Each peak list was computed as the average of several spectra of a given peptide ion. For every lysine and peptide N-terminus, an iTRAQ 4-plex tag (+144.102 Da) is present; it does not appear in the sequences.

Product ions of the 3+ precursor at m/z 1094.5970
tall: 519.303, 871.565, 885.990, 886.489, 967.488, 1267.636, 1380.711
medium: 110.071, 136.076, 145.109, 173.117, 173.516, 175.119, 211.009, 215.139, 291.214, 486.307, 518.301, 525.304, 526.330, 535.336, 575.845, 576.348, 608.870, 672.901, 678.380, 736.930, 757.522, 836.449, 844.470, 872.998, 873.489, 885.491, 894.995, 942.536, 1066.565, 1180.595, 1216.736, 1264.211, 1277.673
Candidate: LKLNNPTFQQTNTIISNVMSASTTTLR, 99%
PTMs: only the fixed ones; Elemental formula: C136[13C]6H241N39[15N]2O45S; Matched intensity: 59%; Cleavages seen: 16 of 26; Order not shown by the fragments: L1-N4, P6-T7, T11-N12, S20-A21, S22-L26
Ions assigned:
* 175.119 = y1
* 678.380 = y6
* 836.449 = y8
* 967.488 = y9
* 1066.565 = y10
* 1180.595 = y11
* 1267.636 = y12
* 1380.711 = y13
* 757.522 = b4
* 871.565 = b5
* 535.336 = b7++
* 1216.736 = b8
* 608.870 = b8++
* 672.901 = b9++
* 736.930 = b10++
* 844.470 = b12++
* 894.995 = b13++
* 526.330 = b7-H2O++
* 885.990 = b13-H2O++
* 886.489 = b13-NH3++
* 942.536 = b14-H2O++
* 215.139 = int(TI)
* 145.109 = intact tag

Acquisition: Species of origin: Plasmodium falciparum. Fragmented by HCD.